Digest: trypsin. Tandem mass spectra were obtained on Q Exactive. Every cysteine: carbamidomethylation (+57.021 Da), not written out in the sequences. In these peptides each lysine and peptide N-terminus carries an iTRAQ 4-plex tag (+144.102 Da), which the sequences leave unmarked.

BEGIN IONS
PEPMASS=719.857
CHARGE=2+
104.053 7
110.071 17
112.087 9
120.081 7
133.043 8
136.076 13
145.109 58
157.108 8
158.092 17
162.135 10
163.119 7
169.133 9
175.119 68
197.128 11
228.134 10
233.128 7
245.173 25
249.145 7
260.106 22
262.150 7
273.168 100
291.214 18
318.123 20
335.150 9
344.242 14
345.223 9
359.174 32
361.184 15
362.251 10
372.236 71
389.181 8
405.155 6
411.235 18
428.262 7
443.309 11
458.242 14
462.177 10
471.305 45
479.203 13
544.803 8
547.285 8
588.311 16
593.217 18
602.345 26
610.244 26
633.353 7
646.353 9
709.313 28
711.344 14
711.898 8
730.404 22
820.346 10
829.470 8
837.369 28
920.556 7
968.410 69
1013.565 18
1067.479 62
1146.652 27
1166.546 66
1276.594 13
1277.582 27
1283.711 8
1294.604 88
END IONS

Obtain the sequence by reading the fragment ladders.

Precursor record: m/z 719.857 | charge 2+ | neutral mass 1437.699 Da.

y ions in order from the C-terminus, measured from water plus a proton (19.018):
y1 175.119: +156.101 = R
y2 335.150: +160.031 = C(+57.02)
y4 479.203: +144.053 = perhaps G + S (order unknown)
y5 610.244: +131.041 = M
y6 709.313: +99.069 = V
y7 837.369: +128.056 = Q
y8 968.410: +131.041 = M
y9 1067.479: +99.069 = V
y10 1166.546: +99.067 = V
Whole peptide (MH+) minus the last y ion: 272.16 = Q with the terminal +144.10

b series, reading in from the N-terminus, initial value a proton (1.007):
b1 273.168: +272.161 = Q with the terminal +144.10
b2 372.236: +99.068 = V
b3 471.305: +99.069 = V
b4 602.345: +131.040 = M
b5 730.404: +128.059 = Q
b6 829.470: +99.066 = V

What the steps support is QVVMQVM[144.053 Da]CR; they leave the rest open.

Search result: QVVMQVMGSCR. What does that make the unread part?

The gap of 144.053 is GS, calculated 144.053.
The whole peptide comes to 1437.701 Da, against 1437.699 measured.

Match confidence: 0.99
Peaks accounted for:
273.168 b1
372.236 b2
968.410 y8
175.119 y1
1166.546 y10
1067.479 y9
145.109 intact tag
471.305 b3
359.174 int VMQ
837.369 y7
709.313 y6
602.345 b4
610.244 y5
245.173 a1
730.404 b5
260.106 int MQ
318.123 y2-17
593.217 y5-17
158.092 y1-17
458.242 int VVMQ
711.344 precursor-17^2
344.242 a2
479.203 y4
443.309 a3
820.346 y7-17
228.134 int QV
462.177 y4-17
112.087 Imm-R-17
335.150 y2
157.108 y1-18
133.043 Imm-C(cam)
829.470 b6
104.053 Imm-M
405.155 y3-17